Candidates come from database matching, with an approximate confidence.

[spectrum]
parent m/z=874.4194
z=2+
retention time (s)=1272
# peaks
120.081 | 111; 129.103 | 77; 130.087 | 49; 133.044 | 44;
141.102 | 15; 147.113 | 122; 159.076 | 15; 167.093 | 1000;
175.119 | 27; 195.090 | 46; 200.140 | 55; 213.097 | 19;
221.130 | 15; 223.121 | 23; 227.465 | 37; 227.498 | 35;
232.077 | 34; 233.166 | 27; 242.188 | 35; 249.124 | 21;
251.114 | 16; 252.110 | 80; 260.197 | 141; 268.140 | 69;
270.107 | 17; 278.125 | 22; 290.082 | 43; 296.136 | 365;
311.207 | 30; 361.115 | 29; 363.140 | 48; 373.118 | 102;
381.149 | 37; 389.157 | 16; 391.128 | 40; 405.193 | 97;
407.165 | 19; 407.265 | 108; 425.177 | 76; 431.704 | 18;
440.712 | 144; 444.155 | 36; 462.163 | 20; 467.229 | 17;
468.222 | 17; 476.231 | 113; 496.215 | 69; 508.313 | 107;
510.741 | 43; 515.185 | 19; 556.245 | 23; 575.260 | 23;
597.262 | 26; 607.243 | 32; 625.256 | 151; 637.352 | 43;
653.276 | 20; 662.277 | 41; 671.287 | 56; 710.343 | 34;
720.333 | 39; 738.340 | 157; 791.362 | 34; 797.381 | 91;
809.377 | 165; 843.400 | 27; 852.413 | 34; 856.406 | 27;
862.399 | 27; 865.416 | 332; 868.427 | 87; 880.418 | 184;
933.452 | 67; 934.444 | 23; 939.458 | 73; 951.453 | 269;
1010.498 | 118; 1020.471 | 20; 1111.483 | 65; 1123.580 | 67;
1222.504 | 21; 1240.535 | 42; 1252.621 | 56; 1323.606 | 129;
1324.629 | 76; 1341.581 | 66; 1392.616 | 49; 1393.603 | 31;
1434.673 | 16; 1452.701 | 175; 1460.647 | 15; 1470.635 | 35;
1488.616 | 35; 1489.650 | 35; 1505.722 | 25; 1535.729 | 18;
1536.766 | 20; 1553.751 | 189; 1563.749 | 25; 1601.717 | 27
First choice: H[Carbamidomethyl]TEAEIAAAC[Carbamidomethyl]ETFLK (prob. 0.90)
Modifications: carbamidomethylation on H1 and carbamidomethylation on C10 | Formula: C75H118N20O26S | Precursor error: -0.3 ppm | Matched intensity: 81% | Source protein: Alpha-ketoglutarate-dependent dioxygenase FTO (FTO, Q9C0B1) | Order taken from the database: none
Assigned peaks: 120.081 (Imm-F) | 129.103 (y1-H2O) | 130.087 (y1-NH3) | 133.044 (Imm-C(cam)) | 147.113 (y1) | 167.093 (a1) | 221.130 (int. TF-CO) | 232.077 (int. AC[Carbamidomethyl]) | 242.188 (y2-H2O) | 249.124 (int. TF) | 260.197 (y2) | 268.140 (a2) | 278.125 (b2-H2O) | 290.082 (int. C[Carbamidomethyl]E) | 296.136 (b2) | 361.115 (int. AC[Carbamidomethyl]E) | 373.118 (int. C[Carbamidomethyl]ET-H2O) | 391.128 (int. C[Carbamidomethyl]ET) | 405.193 (b7^2) | 407.165 (b3-H2O) | 407.265 (y3) | 425.177 (b3) | 431.704 (b8-H2O^2) | 440.712 (b8^2) | 462.163 (int. AC[Carbamidomethyl]ET) | 467.229 (b9-H2O^2) | 468.222 (a4) | 476.231 (b9^2) | 496.215 (b4) | 508.313 (y4) | 556.245 (b10^2) | 597.262 (a5) | 607.243 (b5-H2O) | 625.256 (b5) | 637.352 (y5) | 671.287 (b12^2) | 710.343 (a6) | 720.333 (b6-H2O) | 738.340 (b6) | 791.362 (b7-H2O) | 797.381 (y6) | 809.377 (b7) | 862.399 (b8-H2O) | 865.416 (prec-H2O^2) | 868.427 (y7) | 880.418 (b8) | 939.458 (y8) | 951.453 (b9) | 1010.498 (y9) | 1111.483 (b10) | 1123.580 (y10) | 1222.504 (b11-H2O) | 1240.535 (b11) | 1252.621 (y11) | 1341.581 (b12) | 1452.701 (y13) | 1470.635 (b13-H2O) | 1535.729 (y14-H2O) | 1553.751 (y14) | 1601.717 (b14)

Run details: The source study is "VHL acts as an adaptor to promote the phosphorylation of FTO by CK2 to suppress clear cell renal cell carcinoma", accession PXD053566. The origin of the sample is Homo sapiens. Proteolysis: trypsin. The spectra come from Q Exactive HF, and fragmentation was by HCD.